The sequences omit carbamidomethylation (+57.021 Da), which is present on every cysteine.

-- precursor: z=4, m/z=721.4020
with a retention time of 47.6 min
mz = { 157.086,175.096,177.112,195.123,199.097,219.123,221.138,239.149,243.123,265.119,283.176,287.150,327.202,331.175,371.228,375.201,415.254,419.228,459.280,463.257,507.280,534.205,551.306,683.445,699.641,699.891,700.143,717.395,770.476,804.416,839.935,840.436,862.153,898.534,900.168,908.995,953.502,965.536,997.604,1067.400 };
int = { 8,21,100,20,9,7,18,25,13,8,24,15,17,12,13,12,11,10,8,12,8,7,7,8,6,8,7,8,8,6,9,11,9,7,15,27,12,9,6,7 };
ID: SPNGTIRNILGGTVFREAIICKNVPR - 0.60
Precursor neutral mass: 2881.579 Da
Assignments:
  699.641 y25++++
  699.891 y25++++ 13C
  700.143 y25++++ 13C2
  840.436 b8
  862.153 y23+++
  900.168 y24+++
  908.995 y16++
  965.536 y17++

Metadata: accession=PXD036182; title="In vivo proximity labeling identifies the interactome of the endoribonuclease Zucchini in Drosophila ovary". Sample origin: Drosophila melanogaster. Experimental condition: material: ovary; extract: streptavidin-enriched biotinylated peptides. Protease: trypsin. Precursors were fragmented using HCD; instrument: Orbitrap Eclipse.